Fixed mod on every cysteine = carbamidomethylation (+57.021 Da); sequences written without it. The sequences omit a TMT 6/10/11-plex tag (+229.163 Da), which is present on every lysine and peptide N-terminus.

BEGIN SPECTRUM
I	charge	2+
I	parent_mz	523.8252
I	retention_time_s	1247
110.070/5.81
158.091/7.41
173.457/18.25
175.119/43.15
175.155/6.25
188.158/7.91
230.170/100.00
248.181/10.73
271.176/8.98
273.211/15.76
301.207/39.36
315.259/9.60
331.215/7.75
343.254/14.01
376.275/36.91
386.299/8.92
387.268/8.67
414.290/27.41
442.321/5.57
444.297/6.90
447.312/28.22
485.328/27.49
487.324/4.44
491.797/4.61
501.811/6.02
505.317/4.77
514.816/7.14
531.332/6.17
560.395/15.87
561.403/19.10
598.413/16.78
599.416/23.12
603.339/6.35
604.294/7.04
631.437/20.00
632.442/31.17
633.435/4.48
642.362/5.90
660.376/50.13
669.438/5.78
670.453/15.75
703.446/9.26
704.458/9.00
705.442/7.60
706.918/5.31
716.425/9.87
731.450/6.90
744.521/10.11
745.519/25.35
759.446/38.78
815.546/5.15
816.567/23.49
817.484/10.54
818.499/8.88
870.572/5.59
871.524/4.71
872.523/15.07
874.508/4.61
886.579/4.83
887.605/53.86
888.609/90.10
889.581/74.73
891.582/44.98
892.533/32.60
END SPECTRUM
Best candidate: TISEVIR - almost certain, 99%
Chemical formula: C43[13C]4H84N11[15N]O14
Backbone bonds with an ion: 6 of 6
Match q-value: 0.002
Residues the ladder does not order: none
Peak identities: 158.09 y1-NH3, 175.12 y1, 230.17 whole tag, 271.18 y2-NH3, 331.22 b1, 387.27 y3, 444.30 b2, 514.82 precursor-H2O 2+, 531.33 b3, 603.34 y5, 642.36 b4-H2O, 660.38 b4, 716.43 y6, 731.45 a5, 759.45 b5, 872.52 b6

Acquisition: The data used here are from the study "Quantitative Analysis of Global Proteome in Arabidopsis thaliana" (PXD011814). Organism: Arabidopsis thaliana. Recorded for this sample: material: seedling. The proteins underwent trypsin digestion. Instrument used: Q Exactive. Fragmentation used: HCD.